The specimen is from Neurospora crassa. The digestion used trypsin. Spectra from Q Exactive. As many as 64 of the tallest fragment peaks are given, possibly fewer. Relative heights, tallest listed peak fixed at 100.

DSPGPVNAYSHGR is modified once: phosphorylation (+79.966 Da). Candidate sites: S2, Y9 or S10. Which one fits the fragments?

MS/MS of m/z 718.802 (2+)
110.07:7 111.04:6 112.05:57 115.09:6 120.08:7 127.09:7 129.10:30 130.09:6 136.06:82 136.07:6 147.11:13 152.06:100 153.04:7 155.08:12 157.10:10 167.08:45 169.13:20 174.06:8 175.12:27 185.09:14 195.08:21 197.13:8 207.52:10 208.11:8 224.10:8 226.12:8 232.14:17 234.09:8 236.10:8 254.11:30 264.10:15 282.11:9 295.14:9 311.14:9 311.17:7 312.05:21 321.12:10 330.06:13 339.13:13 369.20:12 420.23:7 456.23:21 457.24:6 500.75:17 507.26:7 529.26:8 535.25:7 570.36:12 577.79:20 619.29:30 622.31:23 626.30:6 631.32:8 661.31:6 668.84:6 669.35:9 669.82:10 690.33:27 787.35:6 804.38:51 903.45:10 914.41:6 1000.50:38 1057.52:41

The modified site is S2, giving DS[+79.9663]PGPVNAYSHGR. y7 at 804.38, y9 at 1000.50 and y10 at 1057.52 will fit S2 but will not fit Y9. Putting the modification on S2 matches y7 at 804.38, y9 at 1000.50 and y10 at 1057.52; putting it on S10 does not.

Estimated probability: 99%
Fragment annotation:
110.07 imm(H)
136.07 imm(Y)
175.12 y1
232.14 y2
282.11 b3-H3PO4
311.17 PVN internal
339.13 b4-H3PO4
369.20 y3
456.23 y4
500.75 y9++
529.26 y10++
535.25 b6-H3PO4
577.79 y11++
619.29 y5
669.82 precursor-H3PO4++
690.33 y6
787.35 y7-NH3
804.38 y7
903.45 y8
1000.50 y9
1057.52 y10